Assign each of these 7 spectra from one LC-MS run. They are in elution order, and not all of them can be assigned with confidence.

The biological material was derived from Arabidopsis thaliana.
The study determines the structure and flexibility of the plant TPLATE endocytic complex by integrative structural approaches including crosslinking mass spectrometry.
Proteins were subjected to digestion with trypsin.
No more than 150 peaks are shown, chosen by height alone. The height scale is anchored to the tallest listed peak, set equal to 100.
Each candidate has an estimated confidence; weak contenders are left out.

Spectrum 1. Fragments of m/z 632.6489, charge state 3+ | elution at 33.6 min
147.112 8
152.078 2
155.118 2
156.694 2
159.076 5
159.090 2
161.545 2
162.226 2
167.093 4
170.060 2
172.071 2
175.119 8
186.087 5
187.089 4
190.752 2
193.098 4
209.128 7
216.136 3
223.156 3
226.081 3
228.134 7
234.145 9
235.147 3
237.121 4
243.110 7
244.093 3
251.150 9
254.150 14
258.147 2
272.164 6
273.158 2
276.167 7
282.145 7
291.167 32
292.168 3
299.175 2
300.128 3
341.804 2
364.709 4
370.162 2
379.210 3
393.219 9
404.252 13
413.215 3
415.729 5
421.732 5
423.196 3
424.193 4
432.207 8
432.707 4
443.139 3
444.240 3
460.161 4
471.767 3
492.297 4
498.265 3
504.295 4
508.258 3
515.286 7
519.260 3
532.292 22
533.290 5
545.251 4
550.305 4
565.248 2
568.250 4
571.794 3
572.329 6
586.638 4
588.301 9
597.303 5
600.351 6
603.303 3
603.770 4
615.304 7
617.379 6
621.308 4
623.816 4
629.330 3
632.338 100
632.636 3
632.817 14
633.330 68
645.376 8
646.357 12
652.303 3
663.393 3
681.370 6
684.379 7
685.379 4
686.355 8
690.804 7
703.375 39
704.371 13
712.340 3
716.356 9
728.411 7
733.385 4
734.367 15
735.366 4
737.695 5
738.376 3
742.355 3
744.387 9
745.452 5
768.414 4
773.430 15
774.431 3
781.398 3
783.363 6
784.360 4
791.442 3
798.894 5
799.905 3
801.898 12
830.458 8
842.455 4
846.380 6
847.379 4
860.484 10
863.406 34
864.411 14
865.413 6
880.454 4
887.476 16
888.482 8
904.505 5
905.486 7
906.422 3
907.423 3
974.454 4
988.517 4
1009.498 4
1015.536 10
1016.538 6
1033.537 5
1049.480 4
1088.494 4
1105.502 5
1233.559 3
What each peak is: 147.11 is y1 | 159.08 is a1 | 172.07 is internal GN | 186.09 is internal QG | 216.14 is y2-18 | 223.16 is internal LH-28 | 234.15 is y2 | 235.15 is y2 13C | 243.11 is internal NQ | 251.15 is internal LH | 258.15 is y5-17(2+) | 272.16 is a2 | 273.16 is y3-18 | 282.15 is b2-18 | 291.17 is y3 | 292.17 is y3 13C | 300.13 is internal GNQ | 379.21 is internal HIQ | 404.25 is y4 | 413.22 is internal GNQI | 415.73 is b7-18(2+) | 423.20 is y8-18(2+) | 432.21 is y8(2+) | 432.71 is y8(2+) 13C | 444.24 is b8-18(2+) | 460.16 is internal QC(+57.02)GN | 492.30 is internal LHIQ | 515.29 is y5-17 | 532.29 is b4-18 | 550.31 is b4 | 597.30 is b10(2+) | 629.33 is y6-17 | 645.38 is b5-18 | 646.36 is y6 | 663.39 is b5 | 686.36 is y7-17 | 703.38 is y7 | 742.36 is y14(2+) | 773.43 is b6-18 | 774.43 is b6-18 13C | 791.44 is b6 | 798.89 is y15(2+) | 830.46 is b7-18 | 846.38 is y8-17 | 847.38 is y8-17 13C | 863.41 is y8 | 864.41 is y8 13C | 865.41 is y8 13C2 | 887.48 is b8-18 | 888.48 is b8-18 13C | 905.49 is b8 | 974.45 is y9-17 | 1015.54 is b9-18 | 1016.54 is b9-18 13C | 1033.54 is b9 | 1088.49 is y11-17 | 1105.50 is y11 | 1233.56 is y12
Suggested sequence: E(+57.02)ILHIQGGQC(+57.02)GNQIGSK [55%]; else (+57.02)-EILHIQGGQC(+57.02)GNQIGSK [5%]

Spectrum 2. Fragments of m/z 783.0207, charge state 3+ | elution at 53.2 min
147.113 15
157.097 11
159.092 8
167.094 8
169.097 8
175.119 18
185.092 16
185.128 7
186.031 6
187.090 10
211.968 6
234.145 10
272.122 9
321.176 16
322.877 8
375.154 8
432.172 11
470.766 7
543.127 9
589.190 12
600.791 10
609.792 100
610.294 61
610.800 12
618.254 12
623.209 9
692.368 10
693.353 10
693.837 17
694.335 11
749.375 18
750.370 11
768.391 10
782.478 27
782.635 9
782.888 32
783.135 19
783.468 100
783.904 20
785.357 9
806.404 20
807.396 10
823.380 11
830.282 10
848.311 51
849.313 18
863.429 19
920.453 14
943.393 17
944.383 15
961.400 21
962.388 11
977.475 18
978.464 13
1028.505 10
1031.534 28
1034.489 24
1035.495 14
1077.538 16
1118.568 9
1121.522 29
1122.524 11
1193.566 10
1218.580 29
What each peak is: 147.11 is y1 | 157.10 is internal PS-28 | 159.09 is imm W | 169.10 is internal PA | 185.09 is internal PS | 234.15 is y2 | 321.18 is y3 | 375.15 is b3 | 432.17 is b4 | 600.79 is y16-18(2+) | 609.79 is y16(2+) | 610.29 is y16(2+) 13C | 610.80 is y16(2+) 13C2 | 618.25 is b5 | 692.37 is y8 | 693.84 is y18(2+) | 694.34 is y18(2+) 13C | 749.38 is y9 | 806.40 is y10 | 830.28 is b7-18 | 848.31 is b7 | 849.31 is b7 13C | 863.43 is y11 | 920.45 is y12 | 943.39 is b8-18 | 961.40 is b8 | 977.48 is y13 | 978.46 is y23-17(2+) | 1034.49 is y14 | 1035.50 is y14 13C | 1121.52 is y15 | 1122.52 is y15 13C | 1218.58 is y16
Suggested sequence: (+57.02)-TTDGWDDLPAPSGGGGGGGGSAVSSK [65%]; else TTD(+57.02)GWDDLPAPSGGGGGGGGSAVSSK [5%]

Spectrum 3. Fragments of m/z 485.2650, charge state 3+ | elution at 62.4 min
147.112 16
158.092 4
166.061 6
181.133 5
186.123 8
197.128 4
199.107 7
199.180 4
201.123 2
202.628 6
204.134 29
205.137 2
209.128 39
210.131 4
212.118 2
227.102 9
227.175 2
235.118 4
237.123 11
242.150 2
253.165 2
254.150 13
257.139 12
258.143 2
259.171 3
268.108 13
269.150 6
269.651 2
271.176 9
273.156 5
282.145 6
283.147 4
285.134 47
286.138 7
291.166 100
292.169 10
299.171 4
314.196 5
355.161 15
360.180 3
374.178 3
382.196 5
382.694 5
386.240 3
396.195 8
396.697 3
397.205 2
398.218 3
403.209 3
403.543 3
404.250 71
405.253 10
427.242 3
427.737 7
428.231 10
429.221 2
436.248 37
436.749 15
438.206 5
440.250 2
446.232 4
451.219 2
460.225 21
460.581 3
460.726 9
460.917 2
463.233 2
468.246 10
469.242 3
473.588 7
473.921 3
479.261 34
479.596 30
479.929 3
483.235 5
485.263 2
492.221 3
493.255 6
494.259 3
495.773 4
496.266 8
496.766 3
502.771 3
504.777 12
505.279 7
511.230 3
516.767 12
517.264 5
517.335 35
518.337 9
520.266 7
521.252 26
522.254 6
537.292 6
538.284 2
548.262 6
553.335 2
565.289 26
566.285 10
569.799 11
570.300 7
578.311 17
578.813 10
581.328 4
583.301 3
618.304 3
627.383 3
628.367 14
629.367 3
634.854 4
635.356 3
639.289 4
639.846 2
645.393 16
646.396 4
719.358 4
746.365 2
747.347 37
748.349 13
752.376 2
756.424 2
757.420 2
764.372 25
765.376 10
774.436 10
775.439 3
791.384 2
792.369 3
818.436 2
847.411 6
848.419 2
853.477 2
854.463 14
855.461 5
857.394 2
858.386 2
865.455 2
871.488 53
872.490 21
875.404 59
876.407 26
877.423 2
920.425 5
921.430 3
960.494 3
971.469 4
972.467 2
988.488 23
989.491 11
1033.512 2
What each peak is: 147.11 is y1 | 158.09 is a1 | 186.12 is y2-18 | 199.11 is internal PE-28 | 199.18 is internal LI-28 | 201.12 is internal IS | 202.63 is y4(2+) | 204.13 is y2 | 205.14 is y2 13C | 227.10 is internal PE | 227.18 is internal LI | 235.12 is internal HP | 242.15 is internal QL | 257.14 is internal FH-28 | 258.14 is internal ISG | 259.17 is y5(2+) | 271.18 is a2 | 273.16 is y3-18 | 282.15 is b2-17 | 285.13 is internal FH | 286.14 is internal FH 13C | 291.17 is y3 | 292.17 is y3 13C | 299.17 is b2 | 314.20 is y6-18(2+) | 355.16 is internal PEQ | 386.24 is y4-18 | 396.20 is b6-18(2+) | 396.70 is b6-18(2+) 13C | 398.22 is internal LFH | 404.25 is y4 | 405.25 is y4 13C | 427.24 is y8-18(2+) | 427.74 is y8-17(2+) | 428.23 is b3-18 | 436.25 is y8(2+) | 436.75 is y8(2+) 13C | 460.23 is b7-18(2+) | 460.73 is b7-18(2+) 13C | 468.25 is internal PEQL | 479.26 is p-18(3+) | 479.60 is p-18(3+) 13C | 479.93 is p-18(3+) 13C2 | 485.26 is p(3+) | 492.22 is internal HPEQ | 495.77 is y9-18(2+) | 496.27 is y9-17(2+) | 496.77 is y9-17(2+) 13C | 504.78 is y9(2+) | 505.28 is y9(2+) 13C | 511.23 is internal FHPE | 516.77 is b8-18(2+) | 517.26 is b8-18(2+) 13C | 517.34 is y5 | 518.34 is y5 13C | 565.29 is b4-18 | 569.80 is y10-17(2+) | 570.30 is y10-17(2+) 13C | 578.31 is y10(2+) | 578.81 is y10(2+) 13C | 581.33 is internal PEQLI | 583.30 is b4 | 627.38 is y6-18 | 628.37 is y6-17 | 629.37 is y6-17 13C | 634.85 is y11(2+) | 635.36 is y11(2+) 13C | 645.39 is y6 | 646.40 is y6 13C | 756.42 is y7-18 | 757.42 is y7-18 13C | 774.44 is y7 | 775.44 is y7 13C | 791.38 is b6-18 | 792.37 is b6-17 | 853.48 is y8-18 | 854.46 is y8-17 | 855.46 is y8-17 13C | 871.49 is y8 | 872.49 is y8 13C | 920.43 is b7-17 | 921.43 is b7-17 13C | 1033.51 is b8-17
Suggested sequence: (+57.02)-QLFHPEQLISGK [65%]

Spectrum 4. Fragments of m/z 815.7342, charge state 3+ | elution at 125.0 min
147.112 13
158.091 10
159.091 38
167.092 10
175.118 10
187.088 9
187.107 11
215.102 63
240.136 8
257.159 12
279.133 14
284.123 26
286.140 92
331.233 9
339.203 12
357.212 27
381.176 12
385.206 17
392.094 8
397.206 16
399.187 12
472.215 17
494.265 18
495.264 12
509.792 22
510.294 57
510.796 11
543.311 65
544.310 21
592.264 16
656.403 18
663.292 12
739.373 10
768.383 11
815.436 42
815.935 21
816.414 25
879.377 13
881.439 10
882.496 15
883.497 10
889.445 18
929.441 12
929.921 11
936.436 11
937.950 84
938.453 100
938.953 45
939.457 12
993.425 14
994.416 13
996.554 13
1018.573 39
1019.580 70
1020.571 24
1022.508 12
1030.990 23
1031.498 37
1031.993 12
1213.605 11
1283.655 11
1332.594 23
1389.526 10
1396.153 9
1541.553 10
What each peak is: 147.11 is y1 | 159.09 is imm W | 187.11 is a2 | 215.10 is b2 | 284.12 is internal PDA | 286.14 is b3 | 331.23 is y3 | 357.21 is a4 | 385.21 is b4 | 397.21 is internal LPDA | 472.22 is internal DAVW | 543.31 is y5 | 544.31 is y5 13C | 592.26 is internal PGWGH(+57.02) | 656.40 is y6 | 739.37 is y13(2+) | 882.50 is y8 | 883.50 is y8 13C | 889.45 is y16(2+) | 929.44 is y17-17(2+) | 937.95 is y17(2+) | 938.45 is y17(2+) 13C | 938.95 is y17(2+) 13C2 | 939.46 is y17(2+) 13C3 | 996.55 is y9 | 1030.99 is y18(2+) | 1031.50 is y18(2+) 13C | 1031.99 is y18(2+) 13C2 | 1283.66 is y12
Suggested sequence: VDAVWPGWGH(+57.02)ASENPELPDALK [65%]

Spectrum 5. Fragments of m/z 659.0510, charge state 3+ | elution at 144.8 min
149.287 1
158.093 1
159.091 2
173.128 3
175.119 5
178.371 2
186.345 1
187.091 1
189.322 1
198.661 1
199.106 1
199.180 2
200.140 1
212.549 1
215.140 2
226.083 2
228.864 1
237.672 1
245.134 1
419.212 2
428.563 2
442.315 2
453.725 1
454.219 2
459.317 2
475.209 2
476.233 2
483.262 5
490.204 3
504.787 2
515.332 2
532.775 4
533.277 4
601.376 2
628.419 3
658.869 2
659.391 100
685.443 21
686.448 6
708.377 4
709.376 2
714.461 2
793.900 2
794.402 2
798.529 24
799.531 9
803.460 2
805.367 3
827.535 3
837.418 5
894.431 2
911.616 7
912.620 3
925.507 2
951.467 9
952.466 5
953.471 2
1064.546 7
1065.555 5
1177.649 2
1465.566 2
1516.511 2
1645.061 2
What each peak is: 158.09 is y1-17 | 175.12 is y1 | 483.26 is b4 | 515.33 is y4 | 628.42 is y5 | 685.44 is y6 | 686.45 is y6 13C | 708.38 is b6 | 709.38 is b6 13C | 798.53 is y7 | 799.53 is y7 13C | 837.42 is b7 | 911.62 is y8 | 912.62 is y8 13C | 951.47 is b8 | 952.47 is b8 13C | 953.47 is b8 13C2 | 1064.55 is b9 | 1065.56 is b9 13C | 1177.65 is b10
Suggested sequence: (+57.02)-IPQSPQENLILGLNLLR [65%]

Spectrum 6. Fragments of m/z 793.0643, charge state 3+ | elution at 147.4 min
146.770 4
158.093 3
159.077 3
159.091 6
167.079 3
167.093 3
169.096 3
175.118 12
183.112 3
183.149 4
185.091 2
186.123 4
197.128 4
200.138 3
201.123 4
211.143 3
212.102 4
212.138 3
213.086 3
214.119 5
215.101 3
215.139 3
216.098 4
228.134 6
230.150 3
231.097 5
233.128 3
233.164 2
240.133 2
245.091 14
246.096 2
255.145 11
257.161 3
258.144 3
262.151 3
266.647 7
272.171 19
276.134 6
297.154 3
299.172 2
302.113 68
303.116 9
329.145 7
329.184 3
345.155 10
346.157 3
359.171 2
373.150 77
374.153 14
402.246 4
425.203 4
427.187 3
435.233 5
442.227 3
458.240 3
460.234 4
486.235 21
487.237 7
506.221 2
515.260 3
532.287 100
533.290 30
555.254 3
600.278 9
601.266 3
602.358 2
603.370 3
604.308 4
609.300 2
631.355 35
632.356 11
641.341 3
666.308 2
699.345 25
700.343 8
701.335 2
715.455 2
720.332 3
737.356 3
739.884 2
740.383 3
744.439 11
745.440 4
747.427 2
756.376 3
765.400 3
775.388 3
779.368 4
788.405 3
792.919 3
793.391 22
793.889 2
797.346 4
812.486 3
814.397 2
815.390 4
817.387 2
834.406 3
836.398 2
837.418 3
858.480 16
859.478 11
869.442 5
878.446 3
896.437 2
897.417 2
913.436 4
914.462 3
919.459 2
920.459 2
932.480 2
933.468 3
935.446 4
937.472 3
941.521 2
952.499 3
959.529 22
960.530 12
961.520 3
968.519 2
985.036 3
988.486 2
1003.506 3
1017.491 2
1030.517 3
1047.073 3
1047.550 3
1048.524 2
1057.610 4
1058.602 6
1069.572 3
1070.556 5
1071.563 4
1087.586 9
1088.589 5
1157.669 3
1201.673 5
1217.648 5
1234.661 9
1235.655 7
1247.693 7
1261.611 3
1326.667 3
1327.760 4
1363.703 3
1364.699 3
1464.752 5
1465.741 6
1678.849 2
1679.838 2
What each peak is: 158.09 is y1-17 | 175.12 is y1 | 183.11 is internal VT-18 | 186.12 is internal NV-28 | 197.13 is internal VP | 200.14 is internal LN-28 | 201.12 is internal VT | 213.09 is internal TE-18 | 214.12 is internal NV | 215.10 is internal VD | 216.10 is internal TN | 228.13 is internal LN | 231.10 is internal TE | 245.09 is b2 | 246.10 is b2 13C | 255.15 is y2-17 | 266.65 is y4(2+) | 272.17 is y2 | 276.13 is internal FQ | 299.17 is internal ALN | 302.11 is b3 | 303.12 is b3 13C | 329.15 is internal NVD | 345.16 is a4 | 346.16 is a4 13C | 373.15 is b4 | 374.15 is b4 13C | 435.23 is y3 | 442.23 is internal LNVD | 458.24 is a5 | 486.24 is b5 | 487.24 is b5 13C | 506.22 is internal TEFQ | 515.26 is y4-17 | 532.29 is y4 | 533.29 is y4 13C | 600.28 is b6 | 631.36 is y5 | 632.36 is y5 13C | 699.35 is b7 | 700.34 is b7 13C | 744.44 is y6 | 745.44 is y6 13C | 797.35 is b8-17 | 858.48 is y7 | 859.48 is y7 13C | 913.44 is b9 | 937.47 is y16-18(2+) | 941.52 is y8-18 | 959.53 is y8 | 960.53 is y8 13C | 1069.57 is y9-18 | 1070.56 is y9-17 | 1071.56 is y9-17 13C | 1087.59 is y9 | 1088.59 is y9 13C | 1234.66 is y10 | 1235.66 is y10 13C | 1363.70 is y11 | 1364.70 is y11 13C | 1464.75 is y12 | 1678.85 is y14
Suggested sequence: FD(-18.01)GALNVDVTEFQTNLVPYPR [90%]

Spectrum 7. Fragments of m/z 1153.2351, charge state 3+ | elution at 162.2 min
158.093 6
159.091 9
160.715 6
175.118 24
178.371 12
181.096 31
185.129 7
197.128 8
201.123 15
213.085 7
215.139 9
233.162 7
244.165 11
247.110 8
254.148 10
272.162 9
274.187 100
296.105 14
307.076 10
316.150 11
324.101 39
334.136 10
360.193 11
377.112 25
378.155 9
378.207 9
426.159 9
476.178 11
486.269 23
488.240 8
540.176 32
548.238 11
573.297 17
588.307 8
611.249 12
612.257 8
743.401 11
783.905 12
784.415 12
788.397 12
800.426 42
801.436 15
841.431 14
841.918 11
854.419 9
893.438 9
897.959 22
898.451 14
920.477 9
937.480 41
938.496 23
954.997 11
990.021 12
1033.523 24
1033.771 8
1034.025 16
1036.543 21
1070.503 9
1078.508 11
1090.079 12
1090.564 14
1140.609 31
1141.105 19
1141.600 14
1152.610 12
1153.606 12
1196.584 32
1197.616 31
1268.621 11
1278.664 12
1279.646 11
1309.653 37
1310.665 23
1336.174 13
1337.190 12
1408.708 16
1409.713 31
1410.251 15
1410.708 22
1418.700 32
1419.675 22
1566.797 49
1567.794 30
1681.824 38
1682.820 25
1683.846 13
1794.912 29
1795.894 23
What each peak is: 158.09 is y1-17 | 175.12 is y1 | 185.13 is internal AI | 197.13 is internal LT-18 | 201.12 is internal LS | 213.09 is internal PD | 215.14 is internal LT | 254.15 is internal LSA-18 | 272.16 is internal LSA | 274.19 is y2 | 296.11 is a2 | 316.15 is internal TDV | 324.10 is b2 | 377.11 is internal C(+57.02)TD | 476.18 is internal C(+57.02)TDV | 486.27 is y4 | 540.18 is b4 | 573.30 is y5 | 743.40 is y7 | 783.91 is y15(2+) | 800.43 is y8 | 801.44 is y8 13C | 841.43 is y16(2+) | 897.96 is y17(2+) | 937.48 is y9 | 990.02 is y19(2+) | 1033.52 is y20(2+) | 1034.03 is y20(2+) 13C | 1036.54 is y10 | 1090.08 is y21(2+) | 1140.61 is y22(2+) | 1141.11 is y22(2+) 13C | 1141.60 is y22(2+) 13C2 | 1196.58 is y11 | 1278.66 is y24(2+) | 1309.65 is y12 | 1310.67 is y12 13C | 1336.17 is y25(2+) | 1409.71 is y26(2+) | 1566.80 is y15 | 1567.79 is y15 13C | 1681.82 is y16 | 1682.82 is y16 13C | 1794.91 is y17
Suggested sequence: YC(+57.02)TDVFDYLTLSAIIDGTVLC(+57.02)VHGGLSPDVR via the M+1 peak [99%]